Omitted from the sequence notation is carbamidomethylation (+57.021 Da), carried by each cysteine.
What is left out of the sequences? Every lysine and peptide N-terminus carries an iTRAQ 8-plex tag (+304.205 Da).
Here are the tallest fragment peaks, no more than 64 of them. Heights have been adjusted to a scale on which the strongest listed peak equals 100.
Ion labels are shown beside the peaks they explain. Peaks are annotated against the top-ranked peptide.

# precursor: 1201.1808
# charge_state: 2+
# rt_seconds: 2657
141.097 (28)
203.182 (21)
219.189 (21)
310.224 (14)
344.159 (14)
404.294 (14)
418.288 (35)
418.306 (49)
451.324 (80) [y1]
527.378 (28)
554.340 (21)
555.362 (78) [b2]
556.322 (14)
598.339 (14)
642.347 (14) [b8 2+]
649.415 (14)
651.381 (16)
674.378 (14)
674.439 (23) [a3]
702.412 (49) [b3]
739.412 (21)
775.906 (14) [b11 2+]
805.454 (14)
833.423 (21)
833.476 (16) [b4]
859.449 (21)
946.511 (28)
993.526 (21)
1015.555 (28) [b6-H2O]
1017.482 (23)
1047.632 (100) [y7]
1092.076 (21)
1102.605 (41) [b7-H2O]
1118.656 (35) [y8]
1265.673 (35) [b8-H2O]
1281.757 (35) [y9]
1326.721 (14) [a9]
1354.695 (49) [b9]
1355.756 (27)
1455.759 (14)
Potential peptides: {"IHFMLSSYAPVISAEK": 0.98}
Elemental formula: C97[13C]14H177N25[15N]2O29S | Monoisotopic mass: 2400.3337 Da | Precursor mass error: +5.6 ppm | Share of listed intensity explained: 54% | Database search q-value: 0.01 | Measured neutral mass: 2400.347 Da | Stretches of unproven order: I1-H2, L5-S7, P10-V11, I12-E15

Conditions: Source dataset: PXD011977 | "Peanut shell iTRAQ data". Origin (species): Arachis hypogaea. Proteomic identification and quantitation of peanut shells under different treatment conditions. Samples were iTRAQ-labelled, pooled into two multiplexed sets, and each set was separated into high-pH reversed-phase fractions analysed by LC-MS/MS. Sample conditions: run type: fraction series; material: shell; extract: high-pH reversed-phase peptide fraction; itraq channels: mixed treatment conditions. Digestion was done with trypsin. Acquired on TripleTOF 5600.